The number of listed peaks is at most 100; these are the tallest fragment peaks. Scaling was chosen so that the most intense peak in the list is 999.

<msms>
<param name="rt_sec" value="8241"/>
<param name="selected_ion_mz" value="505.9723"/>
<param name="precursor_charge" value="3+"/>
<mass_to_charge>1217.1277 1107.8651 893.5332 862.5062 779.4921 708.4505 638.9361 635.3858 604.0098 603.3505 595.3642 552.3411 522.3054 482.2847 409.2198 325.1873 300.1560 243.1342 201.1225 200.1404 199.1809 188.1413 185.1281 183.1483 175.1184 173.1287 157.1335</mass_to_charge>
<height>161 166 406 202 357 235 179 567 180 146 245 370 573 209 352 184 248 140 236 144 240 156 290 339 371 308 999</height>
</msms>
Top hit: AIDLPLNALLHGLR
Reliability: very high
PTMs: none
Mass error: +1.2 ppm
Share of listed intensity explained: 49%
Bonds covered: 9 of 13
Observed mass: 1514.895 Da
Peak annotations:
157.1335,a2
175.1184,y1
185.1281,b2
300.1560,b3
325.1873,int. PLN
482.2847,y4
552.3411,y10++
595.3642,y5
708.4505,y6
779.4921,y7
893.5332,y8

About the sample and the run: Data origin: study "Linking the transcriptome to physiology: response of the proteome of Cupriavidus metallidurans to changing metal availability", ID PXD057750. Taxonomy: Cupriavidus metallidurans CH34. Experimental condition: medium: Tris-buffered mineral salt medium with sodium gluconate. Enzyme used for proteolysis: trypsin. Acquisition: HCD on Orbitrap Exploris 480.